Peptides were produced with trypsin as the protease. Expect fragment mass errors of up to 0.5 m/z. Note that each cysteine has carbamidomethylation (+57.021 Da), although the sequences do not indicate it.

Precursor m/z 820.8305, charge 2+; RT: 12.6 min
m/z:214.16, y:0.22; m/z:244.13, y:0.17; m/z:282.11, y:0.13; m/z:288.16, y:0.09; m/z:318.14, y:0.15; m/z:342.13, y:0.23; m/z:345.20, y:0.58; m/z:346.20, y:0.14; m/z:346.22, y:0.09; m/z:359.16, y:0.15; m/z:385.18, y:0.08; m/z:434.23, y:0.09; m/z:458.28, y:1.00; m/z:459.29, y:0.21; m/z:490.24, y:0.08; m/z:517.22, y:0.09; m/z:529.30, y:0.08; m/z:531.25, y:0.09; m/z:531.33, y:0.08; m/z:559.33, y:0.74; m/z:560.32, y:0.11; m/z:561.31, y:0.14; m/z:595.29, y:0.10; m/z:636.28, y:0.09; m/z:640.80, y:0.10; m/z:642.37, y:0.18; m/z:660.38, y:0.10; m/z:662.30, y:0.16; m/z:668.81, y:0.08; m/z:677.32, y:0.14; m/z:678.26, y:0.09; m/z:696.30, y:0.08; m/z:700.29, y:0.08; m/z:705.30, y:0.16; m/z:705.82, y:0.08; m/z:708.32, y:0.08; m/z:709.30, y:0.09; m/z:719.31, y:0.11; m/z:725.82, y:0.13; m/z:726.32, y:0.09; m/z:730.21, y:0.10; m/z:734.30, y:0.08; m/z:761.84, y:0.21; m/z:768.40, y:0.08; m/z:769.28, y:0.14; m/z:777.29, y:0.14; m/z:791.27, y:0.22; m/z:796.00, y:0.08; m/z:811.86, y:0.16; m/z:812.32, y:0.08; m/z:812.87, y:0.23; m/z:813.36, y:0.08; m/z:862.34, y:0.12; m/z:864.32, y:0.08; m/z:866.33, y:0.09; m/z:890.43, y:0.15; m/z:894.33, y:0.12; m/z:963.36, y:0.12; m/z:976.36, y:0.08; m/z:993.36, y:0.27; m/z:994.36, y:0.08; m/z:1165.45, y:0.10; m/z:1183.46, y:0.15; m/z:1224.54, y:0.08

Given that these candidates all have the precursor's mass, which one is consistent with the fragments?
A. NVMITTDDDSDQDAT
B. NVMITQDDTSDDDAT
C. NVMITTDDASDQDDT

A = NVMITTDDDSDQDAT. Count of matched b and y ions: 10 for A, 5 for B and 8 for C.

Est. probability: 0.99
Ion assignments:
458.28  b(4)
559.33  b(5)
345.20  b(3)
214.16  b(2)
459.29  b(4) iso1
642.37  b(6)-H2O
811.86  parent-H2O++
890.43  b(8)
1183.46  y(11)
963.36  y(9)-H2O
560.32  b(5) iso1
660.38  b(6)
1165.45  y(11)-H2O
866.33  y(8)
636.28  y(6)
288.16  y(3)-H2O
434.23  y(4)
531.25  y(5)-H2O or a(5)
734.30  y(7)-NH3